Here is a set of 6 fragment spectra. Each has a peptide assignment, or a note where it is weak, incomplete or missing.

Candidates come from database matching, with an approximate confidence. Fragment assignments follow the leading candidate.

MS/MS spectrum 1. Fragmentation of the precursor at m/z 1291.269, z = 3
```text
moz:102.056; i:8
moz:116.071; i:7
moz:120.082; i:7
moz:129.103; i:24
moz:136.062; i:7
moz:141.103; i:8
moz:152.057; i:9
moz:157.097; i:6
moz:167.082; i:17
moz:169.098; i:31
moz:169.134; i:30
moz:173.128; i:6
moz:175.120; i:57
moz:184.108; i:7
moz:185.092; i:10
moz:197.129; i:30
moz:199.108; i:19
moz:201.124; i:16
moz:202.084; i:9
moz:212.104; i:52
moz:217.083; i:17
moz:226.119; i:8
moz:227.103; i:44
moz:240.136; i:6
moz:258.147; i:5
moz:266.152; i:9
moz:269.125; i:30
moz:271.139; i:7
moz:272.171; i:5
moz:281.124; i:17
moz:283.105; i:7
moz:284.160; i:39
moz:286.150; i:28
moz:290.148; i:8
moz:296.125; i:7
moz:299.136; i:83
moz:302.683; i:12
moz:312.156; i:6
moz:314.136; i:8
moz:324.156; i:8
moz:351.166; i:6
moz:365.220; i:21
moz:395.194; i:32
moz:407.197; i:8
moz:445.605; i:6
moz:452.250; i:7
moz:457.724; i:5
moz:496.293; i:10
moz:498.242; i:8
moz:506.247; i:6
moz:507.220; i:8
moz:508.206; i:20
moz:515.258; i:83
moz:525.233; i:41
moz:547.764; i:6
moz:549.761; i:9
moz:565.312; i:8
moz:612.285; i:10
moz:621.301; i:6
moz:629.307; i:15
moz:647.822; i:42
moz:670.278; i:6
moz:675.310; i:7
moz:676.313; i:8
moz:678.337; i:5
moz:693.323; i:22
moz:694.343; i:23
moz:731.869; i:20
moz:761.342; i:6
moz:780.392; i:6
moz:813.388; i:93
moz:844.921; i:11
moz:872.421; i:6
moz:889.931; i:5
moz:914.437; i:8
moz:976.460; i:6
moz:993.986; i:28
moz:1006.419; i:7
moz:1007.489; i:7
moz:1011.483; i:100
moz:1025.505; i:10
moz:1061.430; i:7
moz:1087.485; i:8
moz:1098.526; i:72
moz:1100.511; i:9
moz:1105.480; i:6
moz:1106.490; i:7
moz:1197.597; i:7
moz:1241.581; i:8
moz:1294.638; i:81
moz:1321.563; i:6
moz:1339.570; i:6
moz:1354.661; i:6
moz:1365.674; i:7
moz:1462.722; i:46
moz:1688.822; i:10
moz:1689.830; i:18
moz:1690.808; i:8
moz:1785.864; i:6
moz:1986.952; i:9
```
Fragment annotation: none
Possible sequences: unidentified
Observed mass: 3870.785 Da

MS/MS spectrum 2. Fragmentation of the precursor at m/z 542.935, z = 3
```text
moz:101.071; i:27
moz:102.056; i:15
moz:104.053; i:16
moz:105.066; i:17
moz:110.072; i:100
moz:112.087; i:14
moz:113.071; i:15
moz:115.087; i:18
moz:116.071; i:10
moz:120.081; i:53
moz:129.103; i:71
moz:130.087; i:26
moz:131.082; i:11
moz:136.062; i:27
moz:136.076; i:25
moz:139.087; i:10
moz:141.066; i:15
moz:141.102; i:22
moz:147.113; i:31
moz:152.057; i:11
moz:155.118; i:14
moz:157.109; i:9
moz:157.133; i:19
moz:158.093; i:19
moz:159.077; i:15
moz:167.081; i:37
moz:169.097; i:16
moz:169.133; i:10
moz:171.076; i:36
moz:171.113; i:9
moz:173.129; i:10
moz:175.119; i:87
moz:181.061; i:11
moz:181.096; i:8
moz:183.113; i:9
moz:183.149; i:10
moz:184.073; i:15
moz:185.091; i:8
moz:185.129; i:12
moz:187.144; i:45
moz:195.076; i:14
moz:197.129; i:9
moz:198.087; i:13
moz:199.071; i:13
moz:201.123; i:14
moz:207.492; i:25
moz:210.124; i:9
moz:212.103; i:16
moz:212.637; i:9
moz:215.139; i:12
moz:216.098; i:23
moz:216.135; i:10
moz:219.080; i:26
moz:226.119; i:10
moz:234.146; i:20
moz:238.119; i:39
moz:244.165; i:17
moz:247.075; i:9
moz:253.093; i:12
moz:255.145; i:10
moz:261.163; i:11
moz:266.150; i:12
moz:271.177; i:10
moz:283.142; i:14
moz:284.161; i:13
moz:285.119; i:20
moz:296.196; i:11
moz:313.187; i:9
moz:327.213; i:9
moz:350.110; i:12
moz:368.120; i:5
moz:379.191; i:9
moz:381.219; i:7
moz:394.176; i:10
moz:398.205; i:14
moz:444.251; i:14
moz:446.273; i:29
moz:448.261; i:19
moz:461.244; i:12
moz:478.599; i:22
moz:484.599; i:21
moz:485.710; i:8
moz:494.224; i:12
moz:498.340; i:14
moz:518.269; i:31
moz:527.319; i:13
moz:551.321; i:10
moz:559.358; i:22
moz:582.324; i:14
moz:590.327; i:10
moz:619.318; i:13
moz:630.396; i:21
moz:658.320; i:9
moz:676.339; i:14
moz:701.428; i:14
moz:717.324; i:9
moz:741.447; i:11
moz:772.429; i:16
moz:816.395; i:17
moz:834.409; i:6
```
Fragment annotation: y1 +R at 175.119, y4 +SAQ at 461.244, y5 +G at 518.269, y6 +T at 619.318, y7 +G at 676.339, y9 +GT at 834.409, b2 +SQ at 216.098, y1-H2O at 157.109, y1-NH3 at 158.093, y9-H2O at 816.395, b2-H2O at 198.087, b2-NH3 at 199.071, b3-H3PO4 at 285.119, b4-H3PO4 at 398.205, b6-H3PO4 at 582.324, Imm-Q at 101.071, Imm-R-NH3 at 112.087
Possible sequences: {"SQS[Phospho]LLALGTGTGSAQR": "good"}
Formula: C63H112N21O27P
Calculated monoisotopic mass: 1625.7774 Da
Backbone bonds with an ion: 7 of 15
Observed mass: 1625.783 Da

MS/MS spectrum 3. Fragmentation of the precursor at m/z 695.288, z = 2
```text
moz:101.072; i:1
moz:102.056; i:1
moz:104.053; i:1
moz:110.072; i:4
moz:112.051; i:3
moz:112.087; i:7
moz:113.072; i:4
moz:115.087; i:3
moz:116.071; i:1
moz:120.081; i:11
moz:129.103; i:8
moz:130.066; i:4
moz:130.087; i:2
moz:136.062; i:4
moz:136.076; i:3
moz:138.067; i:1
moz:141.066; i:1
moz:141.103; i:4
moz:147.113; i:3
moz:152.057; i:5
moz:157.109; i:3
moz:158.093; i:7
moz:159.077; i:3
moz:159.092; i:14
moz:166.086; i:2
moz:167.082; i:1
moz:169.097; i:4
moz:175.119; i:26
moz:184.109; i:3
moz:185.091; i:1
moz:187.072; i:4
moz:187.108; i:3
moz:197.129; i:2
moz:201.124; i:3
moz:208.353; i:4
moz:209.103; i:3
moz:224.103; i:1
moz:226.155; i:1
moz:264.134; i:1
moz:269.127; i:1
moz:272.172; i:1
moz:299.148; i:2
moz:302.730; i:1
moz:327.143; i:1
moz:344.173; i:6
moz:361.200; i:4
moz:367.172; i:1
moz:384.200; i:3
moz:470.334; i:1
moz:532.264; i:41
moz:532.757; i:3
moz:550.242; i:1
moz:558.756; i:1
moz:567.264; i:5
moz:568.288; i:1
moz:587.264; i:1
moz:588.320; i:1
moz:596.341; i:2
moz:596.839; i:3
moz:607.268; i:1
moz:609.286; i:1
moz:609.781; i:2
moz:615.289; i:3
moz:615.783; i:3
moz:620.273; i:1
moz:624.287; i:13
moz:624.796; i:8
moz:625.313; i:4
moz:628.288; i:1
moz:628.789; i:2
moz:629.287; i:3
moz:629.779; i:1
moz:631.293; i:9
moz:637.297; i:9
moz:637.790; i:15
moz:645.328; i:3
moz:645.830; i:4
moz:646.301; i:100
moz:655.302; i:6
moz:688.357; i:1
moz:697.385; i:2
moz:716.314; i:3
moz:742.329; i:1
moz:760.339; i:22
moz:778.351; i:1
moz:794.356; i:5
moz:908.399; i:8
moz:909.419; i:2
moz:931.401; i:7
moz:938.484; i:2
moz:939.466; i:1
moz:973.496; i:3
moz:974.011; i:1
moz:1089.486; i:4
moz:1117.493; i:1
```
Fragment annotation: y1 +R at 175.119, y2 +W at 361.200, y4 +GN at 532.264, y6 +FD at 794.356, y7 +N at 908.399, y8++ +R at 532.757, b2 +TG at 159.077, y1-H2O at 157.109, y1-NH3 at 158.093, y2-NH3 at 344.173, y5-H2O at 629.287, y9-H3PO4++ at 567.264, b2-H2O at 141.066, b4-H3PO4 at 384.200, b7-H3PO4 at 760.339, b9-H3PO4 at 931.401, b10-H3PO4 at 1117.493, precursor-H3PO4++ at 646.301, Imm-R-NH3 at 112.087, Imm-F at 120.081, Imm-W at 159.092
Possible sequences: {"TGS[Phospho]RNFDGNWR": "good"}
Formula: C55H81N20O21P
Calculated monoisotopic mass: 1388.5623 Da
Backbone bonds with an ion: 7 of 10
Observed mass: 1388.561 Da

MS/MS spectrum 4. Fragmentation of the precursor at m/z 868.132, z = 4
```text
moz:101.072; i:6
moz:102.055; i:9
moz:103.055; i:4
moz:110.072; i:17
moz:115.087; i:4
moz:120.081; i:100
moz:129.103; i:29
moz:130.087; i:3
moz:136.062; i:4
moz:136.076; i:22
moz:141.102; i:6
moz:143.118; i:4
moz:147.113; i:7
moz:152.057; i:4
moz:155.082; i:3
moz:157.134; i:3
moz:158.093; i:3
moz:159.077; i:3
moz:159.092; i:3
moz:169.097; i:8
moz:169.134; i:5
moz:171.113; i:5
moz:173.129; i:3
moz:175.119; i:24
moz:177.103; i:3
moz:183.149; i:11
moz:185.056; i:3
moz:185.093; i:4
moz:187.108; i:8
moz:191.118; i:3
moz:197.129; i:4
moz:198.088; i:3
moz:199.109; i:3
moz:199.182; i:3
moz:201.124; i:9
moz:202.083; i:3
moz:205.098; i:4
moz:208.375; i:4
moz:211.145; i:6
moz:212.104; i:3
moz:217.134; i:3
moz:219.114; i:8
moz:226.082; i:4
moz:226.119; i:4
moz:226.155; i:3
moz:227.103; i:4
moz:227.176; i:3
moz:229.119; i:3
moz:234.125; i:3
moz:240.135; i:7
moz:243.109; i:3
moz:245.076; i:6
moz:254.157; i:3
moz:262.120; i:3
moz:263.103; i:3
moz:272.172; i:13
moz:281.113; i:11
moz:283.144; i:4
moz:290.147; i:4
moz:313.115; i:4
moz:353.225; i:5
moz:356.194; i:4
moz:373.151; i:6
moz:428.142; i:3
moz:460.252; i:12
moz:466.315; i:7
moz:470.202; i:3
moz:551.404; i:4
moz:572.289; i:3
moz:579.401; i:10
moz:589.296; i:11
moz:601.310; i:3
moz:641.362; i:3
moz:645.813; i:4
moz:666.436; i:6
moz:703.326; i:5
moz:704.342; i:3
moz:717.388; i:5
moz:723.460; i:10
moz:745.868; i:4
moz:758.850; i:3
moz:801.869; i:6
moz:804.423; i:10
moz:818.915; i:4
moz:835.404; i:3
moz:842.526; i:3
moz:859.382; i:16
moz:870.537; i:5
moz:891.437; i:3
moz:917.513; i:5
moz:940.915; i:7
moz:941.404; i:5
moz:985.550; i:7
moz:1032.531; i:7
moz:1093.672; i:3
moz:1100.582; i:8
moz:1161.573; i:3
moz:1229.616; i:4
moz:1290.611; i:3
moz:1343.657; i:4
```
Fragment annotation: none
Possible sequences: unidentified
Observed mass: 3468.499 Da

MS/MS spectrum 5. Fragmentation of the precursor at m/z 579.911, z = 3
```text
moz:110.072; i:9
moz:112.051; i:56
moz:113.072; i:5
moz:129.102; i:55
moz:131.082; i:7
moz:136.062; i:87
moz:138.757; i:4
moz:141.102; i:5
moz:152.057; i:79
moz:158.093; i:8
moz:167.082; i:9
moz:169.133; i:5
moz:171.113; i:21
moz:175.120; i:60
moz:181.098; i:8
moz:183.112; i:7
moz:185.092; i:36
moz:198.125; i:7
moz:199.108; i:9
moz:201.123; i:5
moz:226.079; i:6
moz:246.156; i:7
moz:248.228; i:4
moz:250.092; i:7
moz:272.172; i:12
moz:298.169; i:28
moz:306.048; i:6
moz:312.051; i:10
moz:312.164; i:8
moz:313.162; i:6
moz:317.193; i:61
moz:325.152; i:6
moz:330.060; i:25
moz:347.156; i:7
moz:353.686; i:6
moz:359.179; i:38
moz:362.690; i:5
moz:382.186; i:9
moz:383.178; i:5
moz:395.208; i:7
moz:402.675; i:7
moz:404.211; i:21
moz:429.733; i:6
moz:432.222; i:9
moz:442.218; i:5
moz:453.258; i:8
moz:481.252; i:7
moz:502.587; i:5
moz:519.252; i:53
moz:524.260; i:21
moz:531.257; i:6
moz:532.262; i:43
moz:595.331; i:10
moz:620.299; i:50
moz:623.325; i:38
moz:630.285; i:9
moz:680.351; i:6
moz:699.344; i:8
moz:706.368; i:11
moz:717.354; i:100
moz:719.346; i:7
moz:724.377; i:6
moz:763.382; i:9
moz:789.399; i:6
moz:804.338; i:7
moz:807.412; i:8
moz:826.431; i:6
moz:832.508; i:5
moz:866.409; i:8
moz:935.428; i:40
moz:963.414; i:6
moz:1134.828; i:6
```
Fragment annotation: none
Possible sequences: no peptide assigned
Observed mass: 1736.711 Da

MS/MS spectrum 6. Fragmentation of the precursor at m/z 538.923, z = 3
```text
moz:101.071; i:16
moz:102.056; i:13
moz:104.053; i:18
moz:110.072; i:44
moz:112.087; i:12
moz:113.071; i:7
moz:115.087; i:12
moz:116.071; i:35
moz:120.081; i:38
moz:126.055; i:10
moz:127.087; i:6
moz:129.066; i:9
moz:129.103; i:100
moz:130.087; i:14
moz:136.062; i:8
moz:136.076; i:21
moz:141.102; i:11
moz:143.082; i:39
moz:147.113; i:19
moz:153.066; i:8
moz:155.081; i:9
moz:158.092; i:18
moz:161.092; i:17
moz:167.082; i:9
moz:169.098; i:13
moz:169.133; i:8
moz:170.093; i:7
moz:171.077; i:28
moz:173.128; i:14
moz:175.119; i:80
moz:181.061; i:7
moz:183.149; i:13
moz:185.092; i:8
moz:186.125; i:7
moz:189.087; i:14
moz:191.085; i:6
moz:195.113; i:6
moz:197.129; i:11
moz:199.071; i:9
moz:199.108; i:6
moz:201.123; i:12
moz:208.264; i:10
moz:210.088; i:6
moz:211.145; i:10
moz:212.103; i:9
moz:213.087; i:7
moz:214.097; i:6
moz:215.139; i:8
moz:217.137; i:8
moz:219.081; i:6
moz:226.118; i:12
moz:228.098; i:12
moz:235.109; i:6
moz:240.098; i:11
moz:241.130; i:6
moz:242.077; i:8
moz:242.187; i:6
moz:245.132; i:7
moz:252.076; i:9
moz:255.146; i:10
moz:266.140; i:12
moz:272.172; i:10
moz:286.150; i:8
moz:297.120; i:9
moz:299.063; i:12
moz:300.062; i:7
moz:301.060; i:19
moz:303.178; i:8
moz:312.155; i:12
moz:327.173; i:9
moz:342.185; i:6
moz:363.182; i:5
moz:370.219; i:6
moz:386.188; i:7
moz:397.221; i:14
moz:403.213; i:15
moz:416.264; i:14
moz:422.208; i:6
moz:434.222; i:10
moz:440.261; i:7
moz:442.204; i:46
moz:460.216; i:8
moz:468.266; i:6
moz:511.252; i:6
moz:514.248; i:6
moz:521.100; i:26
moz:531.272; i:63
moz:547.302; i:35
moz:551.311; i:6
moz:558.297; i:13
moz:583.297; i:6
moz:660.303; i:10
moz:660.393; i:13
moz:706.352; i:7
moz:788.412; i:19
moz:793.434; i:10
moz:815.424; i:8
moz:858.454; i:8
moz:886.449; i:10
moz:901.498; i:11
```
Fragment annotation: y1 +R at 175.119, y3 +GM at 363.182, y4 +A at 434.222, y5 +P at 531.272, y5++ at 266.140, y7 +KE at 788.412, y8 +L at 901.498, y10++ +SL at 551.311, b2 +ST at 189.087, y1-NH3 at 158.092, y5-NH3 at 514.248, b2-H2O at 171.077, a2 at 161.092, internal PAG at 226.118, Imm-E at 102.056, Imm-M at 104.053, Imm-R-NH3 at 112.087
Possible sequences: {"STSS[Phospho]ASLLKEPAGMR": "tentative", "STS[Phospho]SASLLKEPAGMR": "speculative", "S[Phospho]TSSASLLKEPAGMR": "speculative", "ST[Phospho]SSASLLKEPAGMR": "speculative"}
The doubt is over which residue is modified.
Observed mass: 1613.747 Da

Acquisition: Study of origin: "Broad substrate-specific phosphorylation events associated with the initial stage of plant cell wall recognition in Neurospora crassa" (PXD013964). The sample comes from Neurospora crassa. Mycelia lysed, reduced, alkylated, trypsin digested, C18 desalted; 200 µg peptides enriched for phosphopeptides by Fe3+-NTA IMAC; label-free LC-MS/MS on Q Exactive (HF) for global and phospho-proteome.